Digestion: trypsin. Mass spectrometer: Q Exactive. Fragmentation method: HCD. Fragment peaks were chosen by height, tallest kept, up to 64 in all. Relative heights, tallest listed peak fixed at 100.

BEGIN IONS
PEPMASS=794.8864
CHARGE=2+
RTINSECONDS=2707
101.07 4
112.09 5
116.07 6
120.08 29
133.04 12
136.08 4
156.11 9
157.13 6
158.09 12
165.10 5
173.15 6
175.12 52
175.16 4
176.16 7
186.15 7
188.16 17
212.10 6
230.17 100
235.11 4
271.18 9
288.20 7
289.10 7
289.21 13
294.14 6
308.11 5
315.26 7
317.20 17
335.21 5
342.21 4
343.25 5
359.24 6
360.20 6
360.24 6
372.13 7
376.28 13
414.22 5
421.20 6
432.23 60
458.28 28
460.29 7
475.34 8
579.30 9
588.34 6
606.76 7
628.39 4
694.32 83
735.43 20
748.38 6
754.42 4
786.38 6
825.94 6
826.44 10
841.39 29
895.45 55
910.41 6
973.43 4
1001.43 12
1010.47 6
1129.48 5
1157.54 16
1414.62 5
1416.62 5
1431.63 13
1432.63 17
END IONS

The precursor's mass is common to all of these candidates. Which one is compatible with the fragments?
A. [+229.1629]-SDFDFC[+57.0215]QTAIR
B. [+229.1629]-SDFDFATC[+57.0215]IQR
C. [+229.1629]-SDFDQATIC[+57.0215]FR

Best fit: A

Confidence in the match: firm, 99%
Annotation: 101.07 -> imm Q; 112.09 -> imm R-NH3; 120.08 -> imm F; 133.04 -> imm C(cam); 158.09 -> y1-NH3; 175.12 -> y1; 230.17 -> whole tag; 271.18 -> y2-NH3; 288.20 -> y2; 289.10 -> internal C[+57.0215]Q; 289.21 -> a1; 308.11 -> internal FC[+57.0215]; 317.20 -> b1; 342.21 -> y3-NH3; 359.24 -> y3; 414.22 -> b2-H2O; 432.23 -> b2; 460.29 -> y4; 579.30 -> b3; 588.34 -> y5; 694.32 -> b4; 748.38 -> y6; 786.38 -> precursor-NH3^2; 841.39 -> b5; 895.45 -> y7; 973.43 -> a6; 1001.43 -> b6; 1010.47 -> y8; 1129.48 -> b7; 1157.54 -> y9